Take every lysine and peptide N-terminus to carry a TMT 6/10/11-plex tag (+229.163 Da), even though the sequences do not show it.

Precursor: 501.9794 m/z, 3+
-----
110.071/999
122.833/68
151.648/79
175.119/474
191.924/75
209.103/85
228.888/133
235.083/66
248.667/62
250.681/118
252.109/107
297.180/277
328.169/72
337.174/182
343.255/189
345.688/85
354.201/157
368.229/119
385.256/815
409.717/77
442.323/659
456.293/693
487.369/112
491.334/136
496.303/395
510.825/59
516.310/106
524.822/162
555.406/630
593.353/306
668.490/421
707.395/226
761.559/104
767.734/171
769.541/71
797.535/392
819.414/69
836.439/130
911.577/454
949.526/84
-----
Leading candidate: LVILENHAPLR
Reliability: confident, 99%
PTMs: only the fixed ones; Molecular formula: C66[13C]4H119N18[15N]O17; Calculated mass: 1502.9136 Da; Bonds covered: 9 of 10; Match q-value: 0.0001; Source protein: NAD(P)/FAD-dependent oxidoreductase (E6L36_01920, A0A853J5E9); Position in protein: 86-96; Taxon: Lacticaseibacillus rhamnosus; Precursor neutral mass: 1502.916 Da; Order not shown by the fragments: P9-L10
What each peak is:
m/z 175.12: y1
m/z 385.26: y3
m/z 456.29: y4
m/z 593.35: y5
m/z 297.18: y5++
m/z 707.40: y6
m/z 354.20: y6++
m/z 836.44: y7
m/z 949.53: y8
m/z 343.26: b1
m/z 442.32: b2
m/z 555.41: b3
m/z 668.49: b4
m/z 797.54: b5
m/z 911.58: b6
m/z 524.82: b7++
m/z 368.23: y3-NH3
m/z 345.69: y6-NH3++
m/z 819.41: y7-NH3
m/z 409.72: y7-H2O++
m/z 516.31: b7-NH3++
m/z 769.54: a5
m/z 496.30: precursor-NH3+++
m/z 209.10: int. HA
m/z 252.11: int. NH
m/z 110.07: imm H

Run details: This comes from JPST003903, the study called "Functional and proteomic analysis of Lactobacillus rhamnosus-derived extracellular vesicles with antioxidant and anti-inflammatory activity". Sample organism: Lacticaseibacillus rhamnosus. Sample conditions: strain: BS-Pro-8 (KCTC 15876BP); material: bacterial vesicles (extracellular vesicles and cell-derived vesicles, pooled); method: TMT 6-plex, nano-LC C18, Orbitrap Exploris 480; tmt channels: extracellular vesicles and cell-derived vesicles. Peptides were generated by digestion with trypsin. The data were collected using HCD fragmentation.